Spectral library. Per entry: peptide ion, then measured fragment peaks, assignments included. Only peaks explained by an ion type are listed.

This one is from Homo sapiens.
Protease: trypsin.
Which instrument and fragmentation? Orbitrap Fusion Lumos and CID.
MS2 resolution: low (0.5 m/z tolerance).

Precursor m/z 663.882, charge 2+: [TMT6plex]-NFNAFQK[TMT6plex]
-----
316.26 / 16 a1
344.27 / 75 b1
376.31 / 72 y1
463.33 / 39 a2
487.33 / 15 y2-NH3
491.37 / 54 b2
504.45 / 65 y2
577.42 / 12 a3
605.45 / 100 b3
651.55 / 82 y3
652.41 / 10 y3 M+1
676.49 / 56 b4
722.54 / 70 y4
795.53 / 14 a5
819.63 / 9 y5-NH3
823.51 / 65 b5
836.56 / 99 y5
951.58 / 77 b6
952.55 / 13 b6 M+1
983.64 / 90 y6
-----
Chance of being right: 99%